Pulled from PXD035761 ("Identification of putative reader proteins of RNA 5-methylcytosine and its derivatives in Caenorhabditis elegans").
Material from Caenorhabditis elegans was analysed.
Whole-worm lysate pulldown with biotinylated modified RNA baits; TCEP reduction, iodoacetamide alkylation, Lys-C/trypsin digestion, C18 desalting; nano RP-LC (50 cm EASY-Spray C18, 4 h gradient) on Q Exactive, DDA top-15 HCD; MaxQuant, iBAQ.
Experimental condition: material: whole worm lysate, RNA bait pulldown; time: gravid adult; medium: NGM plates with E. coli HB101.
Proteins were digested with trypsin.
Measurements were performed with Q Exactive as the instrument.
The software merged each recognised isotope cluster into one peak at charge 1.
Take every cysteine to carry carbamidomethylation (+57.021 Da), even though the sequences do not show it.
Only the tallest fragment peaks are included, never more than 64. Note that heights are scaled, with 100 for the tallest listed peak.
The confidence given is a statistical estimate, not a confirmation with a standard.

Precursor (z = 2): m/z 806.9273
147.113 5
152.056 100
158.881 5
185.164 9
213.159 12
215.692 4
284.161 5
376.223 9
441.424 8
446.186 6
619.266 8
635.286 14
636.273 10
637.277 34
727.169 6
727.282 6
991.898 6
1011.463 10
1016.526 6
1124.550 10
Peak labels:
- y1 +K, 147.113
- y8, 1011.463
- y9 +L, 1124.550
- b2 +LV, 213.159
- b3 +Y, 376.223
- a2, 185.164
Top candidate: LVYLLEQTDDYIK [good]
Elemental formula: C75H117N15O24
Calculated mass: 1611.8396 Da
Mass error: +0.3 ppm
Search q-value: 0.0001
Protein match: Prion-like-(Q/N-rich)-domain-bearing protein (pqn-15, P91094)
Position in protein: 1101-1113
Taxon: Caenorhabditis elegans
Order taken from the database: L1-V2, E6-I12